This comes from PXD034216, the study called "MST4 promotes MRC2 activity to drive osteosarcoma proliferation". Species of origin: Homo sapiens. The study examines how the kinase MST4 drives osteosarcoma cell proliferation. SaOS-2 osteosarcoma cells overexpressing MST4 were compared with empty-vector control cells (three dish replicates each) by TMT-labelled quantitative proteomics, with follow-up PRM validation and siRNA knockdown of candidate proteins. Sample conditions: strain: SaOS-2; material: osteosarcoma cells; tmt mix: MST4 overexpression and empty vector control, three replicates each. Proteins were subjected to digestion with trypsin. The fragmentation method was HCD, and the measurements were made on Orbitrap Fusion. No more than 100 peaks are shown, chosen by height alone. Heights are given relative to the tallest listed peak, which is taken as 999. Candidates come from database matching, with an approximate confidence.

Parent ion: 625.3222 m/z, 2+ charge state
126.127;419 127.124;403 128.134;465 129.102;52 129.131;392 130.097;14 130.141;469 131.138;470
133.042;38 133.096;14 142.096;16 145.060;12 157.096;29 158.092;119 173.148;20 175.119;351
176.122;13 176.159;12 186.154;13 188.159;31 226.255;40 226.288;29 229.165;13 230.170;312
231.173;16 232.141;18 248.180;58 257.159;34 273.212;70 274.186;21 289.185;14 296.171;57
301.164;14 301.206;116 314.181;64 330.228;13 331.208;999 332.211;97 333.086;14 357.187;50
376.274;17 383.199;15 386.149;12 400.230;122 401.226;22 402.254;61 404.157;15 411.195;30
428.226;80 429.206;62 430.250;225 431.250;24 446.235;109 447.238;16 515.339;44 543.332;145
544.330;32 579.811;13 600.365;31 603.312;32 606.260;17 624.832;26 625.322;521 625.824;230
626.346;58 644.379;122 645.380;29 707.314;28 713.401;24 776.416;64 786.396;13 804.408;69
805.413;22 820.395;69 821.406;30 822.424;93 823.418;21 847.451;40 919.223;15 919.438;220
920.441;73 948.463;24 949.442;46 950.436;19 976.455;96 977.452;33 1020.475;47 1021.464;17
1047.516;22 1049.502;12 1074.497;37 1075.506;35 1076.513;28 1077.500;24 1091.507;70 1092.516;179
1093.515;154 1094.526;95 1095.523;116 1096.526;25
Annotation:
- 175.119: y1+ +R
- 274.186: y2+ +V
- 331.208: y3+ +G
- 446.235: y4+ +N(deam)
- 606.260: y5+ +C(cam)
- 707.314: y6+ +T
- 820.395: y7+ +L
- 949.442: y8+ +E
- 301.206: b1+ +(tmt)-A
- 430.250: b2+ +E
- 543.332: b3+ +L
- 644.379: b4+ +T
- 804.408: b5+ +C(cam)
- 919.438: b6+ +N(deam)
- 976.455: b7+ +G
- 158.092: y1-NH3+
- 257.159: y2-NH3+
- 314.181: y3-NH3+
- 428.226: y4-H2O+
- 429.206: y4-NH3+
- 786.396: b5-H2O+
- 273.212: a1+
- 402.254: a2+
- 515.339: a3+
- 776.416: a5+
- 948.463: a7+
- 625.322: parent++
- 129.102: internal GV-CO
- 157.096: internal GV
- 333.086: internal C(cam)N(deam)G
- 133.042: imm C(cam)
- 230.170: whole tag
- 126.127: tag reporter
- 127.124: tag reporter
- 128.134: tag reporter
- 129.131: tag reporter
- 130.141: tag reporter
- 131.138: tag reporter
- 176.122: y1+ isotope
- 231.173: whole tag isotope
- 332.211: y3+ isotope
- 431.250: b2+ isotope
- 447.238: y4+ isotope
- 544.330: b3+ isotope
- 625.824: parent++ isotope
- 645.380: b4+ isotope
- 805.413: b5+ isotope
- 821.406: y7+ isotope
- 920.441: b6+ isotope
- 977.452: b7+ isotope
Possible identities:
- (tmt)-AELTC(cam)N(deam)GVR (near certain)
Molecular formula: C48[13C]4H89N14[15N]O18S | Precursor mass error: -2.9 ppm | Matched intensity: 80% | Cleavages seen: 8 of 8 | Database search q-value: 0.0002 | Protein's organism: Homo sapiens | Precursor neutral mass: 1248.630 Da